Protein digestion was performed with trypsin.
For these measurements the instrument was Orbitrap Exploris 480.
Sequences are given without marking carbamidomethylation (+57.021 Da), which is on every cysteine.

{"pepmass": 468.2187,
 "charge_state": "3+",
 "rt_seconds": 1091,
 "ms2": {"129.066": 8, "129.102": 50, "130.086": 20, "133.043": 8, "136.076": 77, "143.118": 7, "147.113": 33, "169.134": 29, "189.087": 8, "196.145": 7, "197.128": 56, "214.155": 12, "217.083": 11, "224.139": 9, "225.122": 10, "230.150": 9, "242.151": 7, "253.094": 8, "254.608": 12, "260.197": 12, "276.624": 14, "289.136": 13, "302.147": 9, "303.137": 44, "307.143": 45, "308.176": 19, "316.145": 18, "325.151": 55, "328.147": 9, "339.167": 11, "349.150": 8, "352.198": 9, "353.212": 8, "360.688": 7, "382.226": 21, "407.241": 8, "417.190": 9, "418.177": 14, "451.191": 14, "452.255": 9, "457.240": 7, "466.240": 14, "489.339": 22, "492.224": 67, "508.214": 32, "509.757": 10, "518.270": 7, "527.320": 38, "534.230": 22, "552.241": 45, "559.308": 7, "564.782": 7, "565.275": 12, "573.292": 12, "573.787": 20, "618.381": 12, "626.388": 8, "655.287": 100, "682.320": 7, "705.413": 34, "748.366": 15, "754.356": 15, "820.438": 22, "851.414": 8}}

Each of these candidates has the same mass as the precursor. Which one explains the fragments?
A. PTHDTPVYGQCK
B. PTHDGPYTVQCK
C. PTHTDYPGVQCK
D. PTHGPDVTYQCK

A
b and y ions with a match: 12 for A, 6 for B, 5 for C and 3 for D.

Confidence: secure
Ion assignments:
ion	m/z
y1-H2O	129.102
y1-NH3	130.086
C(cam) immonium	133.043
Y immonium	136.076
y1	147.113
internal-PV-CO	169.134
internal-DT-CO	189.087
internal-PV	197.128
internal-DT	217.083
internal-HD	253.094
b5²⁺	276.624
y2	307.143
b6-H2O²⁺	316.145
b6²⁺	325.151
y5²⁺	328.147
internal-YGQ	349.150
y3-H2O	417.190
y3-NH3	418.177
b4	451.191
y4	492.224
b5-H2O	534.230
b5	552.241
y5	655.287
b7	748.366
y6	754.356
y7	851.414